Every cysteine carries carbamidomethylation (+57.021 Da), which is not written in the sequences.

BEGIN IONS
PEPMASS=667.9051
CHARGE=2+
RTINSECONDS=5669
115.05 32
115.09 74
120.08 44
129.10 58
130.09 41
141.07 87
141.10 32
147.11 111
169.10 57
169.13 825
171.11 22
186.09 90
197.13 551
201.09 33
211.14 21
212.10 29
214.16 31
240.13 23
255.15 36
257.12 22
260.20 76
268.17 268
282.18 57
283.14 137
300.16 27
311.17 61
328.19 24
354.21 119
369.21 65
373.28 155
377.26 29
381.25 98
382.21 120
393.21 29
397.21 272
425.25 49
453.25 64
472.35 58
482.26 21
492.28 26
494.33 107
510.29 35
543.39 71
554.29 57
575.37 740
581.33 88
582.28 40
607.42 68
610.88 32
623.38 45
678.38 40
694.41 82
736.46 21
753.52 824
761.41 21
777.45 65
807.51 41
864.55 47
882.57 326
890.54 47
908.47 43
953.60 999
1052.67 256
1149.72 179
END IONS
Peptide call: GGAPVAEPIAVLLK (very strong)
Modified residues: none
Chemical formula: C62H107N15O17
Intensity explained: 86%
From protein: Phosphoribosyltransferase (F7D13_04720, A0ABX6EFL1)
Order not shown by the fragments: P8-I9
Fragment matches:
- y1, 147.11
- y2, 260.20
- y3, 373.28
- y4, 472.35
- y5, 543.39
- y7, 753.52
- y7 2+, 377.26
- y8, 882.57
- y9, 953.60
- y10, 1052.67
- y11, 1149.72
- y11 2+, 575.37
- y12 2+, 610.88
- b2, 115.05
- b3, 186.09
- b4, 283.14
- b5, 382.21
- b6, 453.25
- y1-H2O, 129.10
- y1-NH3, 130.09
- y8-H2O, 864.55
- a4, 255.15
- a5, 354.21
- a6, 425.25
- internal AP-CO, 141.10
- internal AP, 169.10
- internal PV-CO, 169.13
- internal VA, 171.11
- internal PV, 197.13
- internal AE, 201.09
- internal PI, 211.14
- internal APV, 268.17
- internal PIA, 282.18
- internal VAE, 300.16
- internal PIAV, 381.25
- internal PVAE, 397.21
- internal PIAVL, 494.33
- internal PIAVLL, 607.42

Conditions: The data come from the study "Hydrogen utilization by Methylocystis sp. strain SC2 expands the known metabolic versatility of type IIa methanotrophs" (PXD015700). Organism(s): Methylocystis hydrogenophila. The study tests whether the type IIa methanotroph Methylocystis sp. strain SC2 can use hydrogen together with methane to raise biomass and protein yield. Cultures were grown at different CH4/O2 ratios with or without added H2, and their proteomes were compared by label-free proteomics. Recorded for this sample: strain: SC2; material: cells. Digested with trypsin. The instrument in this experiment was Q Exactive.